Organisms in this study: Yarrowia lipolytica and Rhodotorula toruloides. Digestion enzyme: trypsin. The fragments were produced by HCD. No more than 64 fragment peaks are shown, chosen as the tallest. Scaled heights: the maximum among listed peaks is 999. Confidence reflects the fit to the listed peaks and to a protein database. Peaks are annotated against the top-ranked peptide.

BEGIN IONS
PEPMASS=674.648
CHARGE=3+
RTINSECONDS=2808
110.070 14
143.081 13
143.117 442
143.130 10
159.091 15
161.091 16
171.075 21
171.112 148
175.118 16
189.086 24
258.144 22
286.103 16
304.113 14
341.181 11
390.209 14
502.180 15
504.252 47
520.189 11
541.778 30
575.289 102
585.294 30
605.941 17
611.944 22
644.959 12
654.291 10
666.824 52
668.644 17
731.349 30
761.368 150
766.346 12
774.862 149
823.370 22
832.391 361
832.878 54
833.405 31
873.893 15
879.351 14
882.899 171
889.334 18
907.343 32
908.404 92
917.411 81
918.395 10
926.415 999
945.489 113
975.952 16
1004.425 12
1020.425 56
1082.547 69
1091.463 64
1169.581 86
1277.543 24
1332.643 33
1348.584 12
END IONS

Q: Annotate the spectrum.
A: 926.42: y16++ | 143.12: a2 | 882.90: y15++ | 761.37: y6 | 774.86: y13++ | 171.11: b2 | 945.49: y8 | 575.29: y5 | 1169.58: y10 | 917.41: y16-H2O++ | 1082.55: y9 | 666.82: y11++ | 504.25: y4 | 1332.64: y11 | 731.35: y12++ | 541.78: y9++ | 585.29: y10++ | 189.09: internal ST | 258.14: b3 | 823.37: y14-H2O++ | 171.08: internal ST-H2O | 668.64: parent-H2O+++ | 286.10: internal STD-H2O | 175.12: y1 | 975.95: y17++ | 161.09: internal ST-CO | 159.09: W immonium | 873.89: y15-H2O++ | 390.21: y3 | 304.11: internal STD | 110.07: H immonium | 766.35: y13-NH3++ | 341.18: b4-H2O

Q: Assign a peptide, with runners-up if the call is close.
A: AVSTDSEYSHLAWANTNR (secure, 99%)

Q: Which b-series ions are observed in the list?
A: b2 and b3.

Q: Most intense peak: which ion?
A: m/z 926.415 is y16++: the last 16 residues (STDSEYSHLAWANTNR), charge 2+.

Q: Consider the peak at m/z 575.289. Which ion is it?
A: m/z 575.289 represents y5, namely the last 5 residues (ANTNR), charge 1+.